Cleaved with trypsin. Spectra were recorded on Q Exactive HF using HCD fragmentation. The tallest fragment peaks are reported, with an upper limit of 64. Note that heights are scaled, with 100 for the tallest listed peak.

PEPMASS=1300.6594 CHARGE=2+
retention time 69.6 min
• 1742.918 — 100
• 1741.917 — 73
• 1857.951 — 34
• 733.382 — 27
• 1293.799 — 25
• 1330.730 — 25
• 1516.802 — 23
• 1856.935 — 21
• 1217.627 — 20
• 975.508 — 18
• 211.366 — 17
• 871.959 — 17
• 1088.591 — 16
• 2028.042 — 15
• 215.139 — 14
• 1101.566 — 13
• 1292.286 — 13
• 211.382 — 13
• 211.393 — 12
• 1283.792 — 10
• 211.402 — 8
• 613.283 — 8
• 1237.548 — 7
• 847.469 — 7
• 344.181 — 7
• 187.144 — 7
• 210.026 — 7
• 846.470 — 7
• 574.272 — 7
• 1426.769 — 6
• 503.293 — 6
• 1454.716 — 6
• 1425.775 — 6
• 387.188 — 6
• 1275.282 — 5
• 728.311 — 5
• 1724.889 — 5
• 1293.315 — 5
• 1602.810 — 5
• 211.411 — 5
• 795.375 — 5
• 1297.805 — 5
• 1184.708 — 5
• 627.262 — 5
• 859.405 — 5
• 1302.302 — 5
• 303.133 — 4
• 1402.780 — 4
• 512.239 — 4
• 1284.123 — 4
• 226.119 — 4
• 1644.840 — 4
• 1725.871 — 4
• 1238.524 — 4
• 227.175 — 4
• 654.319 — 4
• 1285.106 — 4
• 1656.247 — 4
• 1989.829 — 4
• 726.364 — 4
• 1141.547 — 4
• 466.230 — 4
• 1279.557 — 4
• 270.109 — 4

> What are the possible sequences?
TLEETGLDPQWLELEITENTLR, confident, 99%

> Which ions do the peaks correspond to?
y4 at 503.29; y6 at 733.38; y7 at 846.47; y8 at 975.51; y9 at 1088.59; y10 at 1217.63; y11 at 1330.73; y12 at 1516.80; y13 at 1644.84; y14 at 1741.92; y15 at 1856.94; b2 at 215.14; b3 at 344.18; b5 at 574.27; b8 at 859.41; y14-NH3 at 1724.89; b6-H2O at 613.28; b7-H2O at 726.36; a2 at 187.14; internal PQ at 226.12; internal TGLD at 387.19; y7 M+1 at 847.47; y14 M+1 at 1742.92; y15 M+1 at 1857.95

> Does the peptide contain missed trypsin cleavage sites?
The peptide contains none.

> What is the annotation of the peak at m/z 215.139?
At m/z 215.139: b2, corresponding to the first 2 residues (TL), charge 1+.

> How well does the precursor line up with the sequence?
The calculated value is m/z 1300.6581, and the resulting error is +1.0 ppm.